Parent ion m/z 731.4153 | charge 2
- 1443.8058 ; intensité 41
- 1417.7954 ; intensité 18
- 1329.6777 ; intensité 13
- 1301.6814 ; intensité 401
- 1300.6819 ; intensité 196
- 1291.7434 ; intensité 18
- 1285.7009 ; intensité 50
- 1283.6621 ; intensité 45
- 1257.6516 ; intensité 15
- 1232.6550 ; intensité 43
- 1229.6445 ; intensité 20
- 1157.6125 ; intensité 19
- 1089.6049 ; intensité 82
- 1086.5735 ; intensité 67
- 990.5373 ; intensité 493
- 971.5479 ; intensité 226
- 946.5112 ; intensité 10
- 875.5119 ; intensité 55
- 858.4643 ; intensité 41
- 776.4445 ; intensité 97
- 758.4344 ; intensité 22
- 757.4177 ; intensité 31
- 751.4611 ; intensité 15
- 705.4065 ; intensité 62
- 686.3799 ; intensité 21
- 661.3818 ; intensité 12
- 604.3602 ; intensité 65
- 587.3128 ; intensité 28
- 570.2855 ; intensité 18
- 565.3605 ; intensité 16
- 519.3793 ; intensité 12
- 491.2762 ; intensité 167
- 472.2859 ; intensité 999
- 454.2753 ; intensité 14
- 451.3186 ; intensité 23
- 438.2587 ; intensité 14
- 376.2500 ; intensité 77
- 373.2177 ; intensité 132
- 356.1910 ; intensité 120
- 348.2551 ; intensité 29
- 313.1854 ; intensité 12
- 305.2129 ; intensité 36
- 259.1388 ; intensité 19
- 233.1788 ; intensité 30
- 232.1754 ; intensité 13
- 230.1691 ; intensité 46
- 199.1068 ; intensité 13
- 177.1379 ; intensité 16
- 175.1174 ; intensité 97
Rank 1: (tmtpro)-ADLTAVDVPTR - secure, 99%
Chemical formula: C57[13C]7H109N15[15N]2O21 | Theoretical neutral mass: 1460.8159 Da | Error: +0.1 ppm | Backbone bonds with an ion: 9 of 10 | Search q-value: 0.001 | Source protein: NADH dehydrogenase [ubiquinone] iron-sulfur protein 3, mitochondrial (Ndufs3, Q9DCT2) | Protein positions: 111-121 | Measured neutral mass: 1460.816 Da
Peak assignments:
- 175.1174: y1
- 199.1068: internal PT
- 259.1388: y2-NH3
- 305.2129: tag ion
- 348.2551: a1
- 356.1910: y3-NH3
- 373.2177: y3
- 376.2500: b1
- 454.2753: y4-H2O
- 472.2859: y4
- 491.2762: b2
- 570.2855: y5-NH3
- 587.3128: y5
- 604.3602: b3
- 686.3799: y6
- 705.4065: b4
- 757.4177: y7
- 758.4344: b5-H2O
- 776.4445: b5
- 858.4643: y8
- 875.5119: b6
- 971.5479: y9
- 990.5373: b7
- 1086.5735: y10
- 1089.6049: b8

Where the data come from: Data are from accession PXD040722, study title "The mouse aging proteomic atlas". The sample originates from Mus musculus. Enzymatic digestion was performed using trypsin. Source instrument: Orbitrap Fusion Lumos.